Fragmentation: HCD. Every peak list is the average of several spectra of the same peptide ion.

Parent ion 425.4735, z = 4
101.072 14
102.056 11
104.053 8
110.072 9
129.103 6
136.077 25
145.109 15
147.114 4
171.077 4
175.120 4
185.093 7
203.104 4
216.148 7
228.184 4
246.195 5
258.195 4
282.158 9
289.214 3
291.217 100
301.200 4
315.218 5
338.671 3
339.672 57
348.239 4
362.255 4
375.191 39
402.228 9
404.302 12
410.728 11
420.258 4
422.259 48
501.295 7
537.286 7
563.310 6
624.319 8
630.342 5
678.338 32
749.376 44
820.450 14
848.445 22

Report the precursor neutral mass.
1697.865 Da = 4 × (m/z − 1.00728).

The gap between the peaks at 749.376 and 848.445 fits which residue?
For a gap of 99.069, the match is valine (V), with residue mass 99.068.

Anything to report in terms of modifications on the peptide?
Yes, it carries an iTRAQ 4-plex tag on the N-terminus and an iTRAQ 4-plex tag on K12.

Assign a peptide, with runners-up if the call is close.
#1 (+144.10)-RFDDAVVQSDMK(+144.10) (confidence 0.99)

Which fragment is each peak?
101.072 [Imm-Q] | 104.053 [Imm-M] | 145.109 [tag ion] | 282.158 [b3^2+] | 291.217 [y1] | 339.672 [b4^2+] | 375.191 [b5^2+] | 422.259 [y2] | 537.286 [y3] | 563.310 [b3] | 624.319 [y4] | 678.338 [b4] | 749.376 [b5] | 820.450 [a6] | 848.445 [b6]

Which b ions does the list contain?
b3, b4, b5 and b6.

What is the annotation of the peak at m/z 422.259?
Ion: y2. m/z: 422.259. Corresponds to the last 2 residues (MK), charge 1+.